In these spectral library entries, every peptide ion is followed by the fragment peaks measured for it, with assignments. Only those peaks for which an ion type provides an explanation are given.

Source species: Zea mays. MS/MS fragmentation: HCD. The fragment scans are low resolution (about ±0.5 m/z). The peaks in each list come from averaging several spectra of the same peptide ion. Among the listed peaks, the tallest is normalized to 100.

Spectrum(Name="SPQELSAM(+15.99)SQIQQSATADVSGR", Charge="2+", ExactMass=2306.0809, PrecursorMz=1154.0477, mz_array=[157.06, 175.19, 232.18, 295.17, 313.08, 319.11, 414.23, 418.28, 442.10, 527.21, 533.24, 537.25, 555.30, 604.26, 642.38, 705.31, 706.30, 776.36, 863.38, 864.45, 973.48, 991.46, 992.61, 1057.33, 1119.50, 1120.61, 1232.59, 1233.68, 1360.71, 1447.70, 1448.67], intensity_array=[24, 38, 28, 25, 32, 72, 32, 70, 100, 52, 59, 34, 46, 52, 34, 60, 27, 47, 82, 42, 26, 76, 25, 24, 92, 49, 58, 32, 38, 39, 36], ion=["a2 or y1-H2O", "y1", "y2", "b3-H2O", "b3", "y3", "a4", "y4", "b4", "a5", "y5", "b5-H2O", "b5", "y6", "b6", "y7", "y7 isotope", "y8", "y9", "y9 isotope", "y10-H2O", "y10", "y10 isotope", "b10-H2O", "y11", "y11 isotope", "y12", "y12 isotope", "y13", "y14", "y14 isotope"])
Conf.: 0.99

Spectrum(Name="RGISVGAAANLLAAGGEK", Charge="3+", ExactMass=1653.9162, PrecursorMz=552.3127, mz_array=[186.14, 276.24, 315.27, 390.31, 391.29, 461.36, 532.40, 533.37, 570.46, 571.47, 613.45, 645.46, 684.54, 712.54, 713.54, 758.54, 783.55, 784.57, 855.55, 872.54, 897.59, 898.57, 943.61, 1010.64], intensity_array=[17, 12, 8, 36, 7, 52, 98, 16, 49, 17, 25, 100, 27, 83, 19, 26, 43, 10, 9, 33, 90, 25, 11, 18], ion=["a2", "y2", "y3-H2O", "y4", "y4 isotope", "y5", "y6", "y6 isotope", "b6", "b6 isotope", "a7", "y7", "a8", "b8", "b8 isotope", "y8", "b9", "b9 isotope", "y9-NH3", "y9", "b10", "b10 isotope", "y10", "b11"])
Conf.: 0.99